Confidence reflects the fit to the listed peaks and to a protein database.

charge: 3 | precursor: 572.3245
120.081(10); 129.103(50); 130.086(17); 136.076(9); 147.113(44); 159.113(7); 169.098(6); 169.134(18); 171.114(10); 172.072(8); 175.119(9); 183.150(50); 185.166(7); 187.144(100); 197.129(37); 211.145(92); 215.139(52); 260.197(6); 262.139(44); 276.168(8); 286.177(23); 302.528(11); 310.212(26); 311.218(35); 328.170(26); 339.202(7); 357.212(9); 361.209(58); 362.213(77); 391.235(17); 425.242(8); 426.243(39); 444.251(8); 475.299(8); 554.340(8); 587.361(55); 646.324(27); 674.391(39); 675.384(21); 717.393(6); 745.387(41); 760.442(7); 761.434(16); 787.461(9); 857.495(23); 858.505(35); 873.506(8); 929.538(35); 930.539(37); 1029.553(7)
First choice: KMISGEVLGNVPVMLK
Assignment confidence: 99%
Mods: none | Chemical formula: C76H135N19O21S2 | Explained intensity: 22% | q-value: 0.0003 | Measured neutral mass: 1713.952 Da | Residues whose order the peaks leave open: K1-E6, G9-N10, P12-V13
What each peak is:
y5: 587.361
y1-18: 129.103
y1: 147.113
b7: 745.387
b6: 646.324
y8: 857.495
y1-17: 130.086
y3: 391.235
b10: 1029.553
y2: 260.197
a7: 717.393

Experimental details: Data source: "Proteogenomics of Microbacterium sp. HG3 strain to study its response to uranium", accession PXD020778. The sample analysed here came from Microbacterium sp. Experimental condition: strain: HG3. The digesting enzyme was trypsin. MS instrument: Q Exactive HF.